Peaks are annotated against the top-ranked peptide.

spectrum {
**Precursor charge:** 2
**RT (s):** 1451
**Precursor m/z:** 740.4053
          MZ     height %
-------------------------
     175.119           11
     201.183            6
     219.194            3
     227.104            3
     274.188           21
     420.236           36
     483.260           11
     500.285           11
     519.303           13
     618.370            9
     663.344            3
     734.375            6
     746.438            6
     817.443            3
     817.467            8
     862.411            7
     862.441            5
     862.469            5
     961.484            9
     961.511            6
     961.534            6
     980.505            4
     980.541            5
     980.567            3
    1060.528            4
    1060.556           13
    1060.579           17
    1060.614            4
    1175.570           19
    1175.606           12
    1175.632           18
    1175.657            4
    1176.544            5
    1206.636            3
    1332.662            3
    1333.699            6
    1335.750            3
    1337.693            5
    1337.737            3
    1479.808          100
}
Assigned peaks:
ion	m/z
y1 +R	175.12
y2 +V	274.19
y4 +PE	500.29
y5 +Y	663.34
y6 +A	734.38
y7 +Q	862.44
y8 +V	961.51
y9 +V	1060.58
b1 +[iTRAQ8plex]-D	420.24
b2 +V	519.30
b3 +V	618.37
b4 +Q	746.44
b5 +A	817.47
b6 +Y	980.54
b8 +PE	1206.64
y4-NH3	483.26
b7-NH3	1060.56
precursor	1479.81
int PE	227.10
Best hit: [iTRAQ8plex]-DVVQAYPEVR
Estimated confidence: 0.99
PTMs: an iTRAQ 8-plex tag on the N-terminus
Monoisotopic mass: 1478.8036 Da
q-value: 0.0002
Protein match: RNA helicase (DHX9, A0ABI7WE28)
Location: 530-539
Species: Felis catus
Precursor neutral mass: 1478.796 Da

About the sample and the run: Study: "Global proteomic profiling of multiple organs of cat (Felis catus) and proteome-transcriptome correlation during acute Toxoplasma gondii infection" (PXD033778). Sample source (organism): Felis catus. Experimental condition: time: 7 days post-infection. Peptides were produced with trypsin as the protease. The mass spectrometer was TripleTOF 5600.